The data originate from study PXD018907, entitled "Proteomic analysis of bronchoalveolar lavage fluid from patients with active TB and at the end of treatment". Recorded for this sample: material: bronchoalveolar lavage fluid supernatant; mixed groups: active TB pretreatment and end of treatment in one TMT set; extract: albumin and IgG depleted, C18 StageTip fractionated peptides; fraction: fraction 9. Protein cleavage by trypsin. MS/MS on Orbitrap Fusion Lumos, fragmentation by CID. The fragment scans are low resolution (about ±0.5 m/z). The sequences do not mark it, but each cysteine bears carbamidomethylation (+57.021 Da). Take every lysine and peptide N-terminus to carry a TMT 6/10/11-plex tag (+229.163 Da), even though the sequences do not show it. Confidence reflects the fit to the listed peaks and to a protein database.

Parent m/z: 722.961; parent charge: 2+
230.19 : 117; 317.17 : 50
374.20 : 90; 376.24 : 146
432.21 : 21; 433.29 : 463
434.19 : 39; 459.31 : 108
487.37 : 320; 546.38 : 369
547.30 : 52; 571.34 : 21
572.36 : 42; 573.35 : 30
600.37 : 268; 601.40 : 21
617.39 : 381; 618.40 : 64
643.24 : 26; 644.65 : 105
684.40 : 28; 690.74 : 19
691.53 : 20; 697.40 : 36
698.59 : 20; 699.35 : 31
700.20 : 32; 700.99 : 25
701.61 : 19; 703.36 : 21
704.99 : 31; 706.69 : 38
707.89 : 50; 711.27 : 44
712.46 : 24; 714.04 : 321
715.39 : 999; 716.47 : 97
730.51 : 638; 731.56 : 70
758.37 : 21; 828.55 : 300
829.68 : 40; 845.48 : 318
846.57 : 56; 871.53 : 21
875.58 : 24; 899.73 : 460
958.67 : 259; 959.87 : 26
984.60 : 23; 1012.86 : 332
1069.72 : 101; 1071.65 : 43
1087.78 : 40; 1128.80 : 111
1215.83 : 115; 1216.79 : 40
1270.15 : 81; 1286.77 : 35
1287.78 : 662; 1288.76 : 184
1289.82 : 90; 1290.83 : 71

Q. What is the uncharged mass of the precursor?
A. Taking the proton mass 1.00728 off the m/z and then multiplying by 2 gives 1443.907 Da.

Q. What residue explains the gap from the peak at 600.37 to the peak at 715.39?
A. The residue mass of aspartate (D) is 115.03, which matches the gap of 115.02.

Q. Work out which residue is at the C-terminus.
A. K, lysine.

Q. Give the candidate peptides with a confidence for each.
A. SGLLDLALGK
Est. probability: 0.99

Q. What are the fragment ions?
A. y1 +K = 376.24 | y2 +G = 433.29 | y3 +L = 546.38 | y4 +A = 617.39 | y5 +L = 730.51 | y6 +D = 845.48 | y7 +L = 958.67 | y8 +L = 1071.65 | y9 +G = 1128.80 | b1 +S = 317.17 | b2 +G = 374.20 | b3 +L = 487.37 | b4 +L = 600.37 | b5 +D = 715.39 | b6 +L = 828.55 | b7 +A = 899.73 | b9 +LG = 1069.72 | b5-H2O = 697.40 | a3 = 459.31 | a4 = 572.36 | a7 = 871.53 | a8 = 984.60 | p-H2O++ = 714.04 | y2 isotope = 434.19 | y3 isotope = 547.30 | b4 isotope = 601.40 | y4 isotope = 618.40 | b5-H2O isotope = 698.59 | b5 isotope = 716.47 | y5 isotope = 731.56 | b6 isotope = 829.68 | y6 isotope = 846.57 | y7 isotope = 959.87

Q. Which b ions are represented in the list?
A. b1, b2, b3, b4, b5, b6, b7 and b9.

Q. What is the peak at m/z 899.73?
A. The signal at m/z 899.73 is annotated b7: the first 7 residues (SGLLDLA), charge 1+.

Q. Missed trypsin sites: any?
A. No, none.

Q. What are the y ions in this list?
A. y1, y2, y3, y4, y5, y6, y7, y8 and y9.